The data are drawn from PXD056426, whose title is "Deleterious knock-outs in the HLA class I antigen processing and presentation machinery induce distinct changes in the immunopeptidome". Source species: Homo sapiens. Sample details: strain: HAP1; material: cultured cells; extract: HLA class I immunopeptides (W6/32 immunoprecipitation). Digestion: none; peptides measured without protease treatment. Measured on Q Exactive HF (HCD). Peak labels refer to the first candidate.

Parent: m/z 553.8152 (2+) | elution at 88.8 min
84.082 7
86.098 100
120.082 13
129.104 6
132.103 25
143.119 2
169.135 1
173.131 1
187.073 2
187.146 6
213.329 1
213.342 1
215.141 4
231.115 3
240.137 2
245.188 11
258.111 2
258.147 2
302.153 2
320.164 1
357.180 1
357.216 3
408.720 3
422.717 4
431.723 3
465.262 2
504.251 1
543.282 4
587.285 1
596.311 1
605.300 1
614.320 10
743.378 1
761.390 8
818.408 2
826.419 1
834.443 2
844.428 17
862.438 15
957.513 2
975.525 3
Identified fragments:
m/z 132.103: y1 +L
m/z 245.188: y2 +I
m/z 258.147: b2 +KE
m/z 357.216: b3 +V
m/z 543.282: b5 +GE
m/z 614.320: b6 +A
m/z 761.390: b7 +F
m/z 862.438: b8 +T
m/z 431.723: b8²⁺
m/z 975.525: b9 +I
m/z 240.137: b2-H2O
m/z 596.311: b6-H2O
m/z 743.378: b7-H2O
m/z 844.428: b8-H2O
m/z 422.717: b8-H2O²⁺
m/z 957.513: b9-H2O
m/z 834.443: a8
m/z 187.073: internal GE
m/z 187.146: internal TI-CO
m/z 215.141: internal TI
m/z 258.111: internal GEA
m/z 302.153: internal AFT-H2O
m/z 320.164: internal AFT
m/z 357.180: internal VGEA
m/z 84.082: imm K-NH3
m/z 86.098: imm L/I
m/z 120.082: imm F
Call: KEVGEAFTIL - 0.99
PTMs: none; Calculated monoisotopic mass: 1105.6019 Da; Error: +12.6 ppm; Bond coverage: 7 of 9; Neutral mass: 1105.616 Da